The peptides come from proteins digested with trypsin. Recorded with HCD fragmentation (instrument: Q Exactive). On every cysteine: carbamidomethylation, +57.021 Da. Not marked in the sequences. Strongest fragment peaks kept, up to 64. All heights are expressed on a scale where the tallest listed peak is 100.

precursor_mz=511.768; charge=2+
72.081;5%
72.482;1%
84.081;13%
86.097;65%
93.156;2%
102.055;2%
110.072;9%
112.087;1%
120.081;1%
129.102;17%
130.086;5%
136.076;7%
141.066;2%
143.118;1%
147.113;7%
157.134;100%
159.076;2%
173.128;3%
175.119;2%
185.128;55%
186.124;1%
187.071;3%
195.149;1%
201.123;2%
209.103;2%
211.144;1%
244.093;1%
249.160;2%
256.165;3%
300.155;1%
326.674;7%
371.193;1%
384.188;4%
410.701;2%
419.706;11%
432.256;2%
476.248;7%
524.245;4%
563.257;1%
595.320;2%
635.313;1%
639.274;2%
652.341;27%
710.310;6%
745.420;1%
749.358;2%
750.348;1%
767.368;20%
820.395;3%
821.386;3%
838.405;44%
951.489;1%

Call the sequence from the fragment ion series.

Taking the precursor at m/z 511.768 with its charge of 2+, we get a neutral mass of 1021.521 Da.

y series | from C-terminus | start H2O + H+ (19.018):
y1 147.113: +128.095 = K
y3 432.256: +285.143 = a gap that could be E + R, or V + W
y4 595.320: +163.064 = Y
y5 652.341: +57.021 = G
y6 767.368: +115.027 = D
y7 838.405: +71.037 = A
y8 951.489: +113.084 = L/I
Last y ion to whole peptide (MH+): 71.04 = A

b-ion ladder, read starting at the N-terminus, from a single proton (1.007):
b2 185.128: +184.121 = a gap that could be A + L/I
b3 256.165: +71.037 = A
b4 371.193: +115.028 = D

Putting the steps together: ALADGY[gap 285.143]K. This is not a full sequence. Any L could be I.

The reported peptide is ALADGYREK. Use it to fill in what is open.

RE accounts for the 285.143 gap (calc. 285.144).
The peptide's calculated mass is 1021.519 Da.

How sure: 0.99
What each peak is: 147.113 y1; 432.256 y3; 595.320 y4; 652.341 y5; 326.674 y5^2; 767.368 y6; 384.188 y6^2; 838.405 y7; 419.706 y7^2; 951.489 y8; 476.248 y8^2; 185.128 b2; 256.165 b3; 371.193 b4; 129.102 y1-H2O; 130.086 y1-NH3; 635.313 y5-NH3; 749.358 y6-H2O; 750.348 y6-NH3; 820.395 y7-H2O; 821.386 y7-NH3; 410.701 y7-H2O^2; 157.134 a2; 159.076 internal-AD-CO; 187.071 internal-AD; 244.093 internal-ADG; 300.155 internal-LAD; 84.081 Imm-K-NH3; 86.097 Imm-L/I; 102.055 Imm-E; 112.087 Imm-R-NH3; 136.076 Imm-Y